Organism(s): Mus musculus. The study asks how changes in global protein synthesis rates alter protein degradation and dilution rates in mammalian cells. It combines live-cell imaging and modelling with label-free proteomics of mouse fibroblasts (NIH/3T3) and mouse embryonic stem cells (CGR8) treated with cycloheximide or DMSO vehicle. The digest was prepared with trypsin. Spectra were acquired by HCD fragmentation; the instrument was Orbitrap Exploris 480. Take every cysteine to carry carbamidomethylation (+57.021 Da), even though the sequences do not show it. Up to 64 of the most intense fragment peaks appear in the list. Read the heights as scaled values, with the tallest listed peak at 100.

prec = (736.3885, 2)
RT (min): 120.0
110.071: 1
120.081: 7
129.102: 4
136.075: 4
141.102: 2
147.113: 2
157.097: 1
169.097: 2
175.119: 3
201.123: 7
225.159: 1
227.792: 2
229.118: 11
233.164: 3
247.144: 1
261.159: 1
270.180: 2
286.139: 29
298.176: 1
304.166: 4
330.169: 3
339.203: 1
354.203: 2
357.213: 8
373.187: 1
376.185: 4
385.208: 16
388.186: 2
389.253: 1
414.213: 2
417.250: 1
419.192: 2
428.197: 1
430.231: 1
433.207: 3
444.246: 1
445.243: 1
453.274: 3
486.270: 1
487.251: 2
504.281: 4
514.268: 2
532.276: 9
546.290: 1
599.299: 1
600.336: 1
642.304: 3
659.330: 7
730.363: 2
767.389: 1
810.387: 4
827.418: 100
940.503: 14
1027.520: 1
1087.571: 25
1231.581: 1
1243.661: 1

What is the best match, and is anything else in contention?
DLGVFIPAPMAQGR, 99%

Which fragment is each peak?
{"120.081": "imm(F)", "129.102": "int. GV-CO", "141.102": "int. PA-CO", "157.097": "int. GV", "169.097": "int. PA", "175.119": "y1", "201.123": "a2", "229.118": "b2", "233.164": "int. FI-CO", "247.144": "int. VF", "261.159": "int. FI", "270.180": "int. LGV", "286.139": "b3", "304.166": "int. GVF", "357.213": "a4", "385.208": "b4", "414.213": "y8++", "417.250": "int. LGVF", "428.197": "int. PMAQ", "504.281": "a5", "514.268": "b5-H2O", "532.276": "b5", "642.304": "y6-NH3", "659.330": "y6", "730.363": "y7", "810.387": "y8-NH3", "827.418": "y8", "940.503": "y9", "1087.571": "y10", "1243.661": "y12"}

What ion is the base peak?
m/z 827.418: y8, the last 8 residues (PAPMAQGR), charge 1+.

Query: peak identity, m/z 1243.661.
That peak, m/z 1243.661, is y12: the last 12 residues (GVFIPAPMAQGR), charge 1+.

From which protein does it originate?
Eukaryotic translation initiation factor 4 gamma 2 (Eif4g2, Q62448), residues 333 to 346.

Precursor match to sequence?
Using the theoretical m/z of 736.3899, one obtains an error of -2.0 ppm.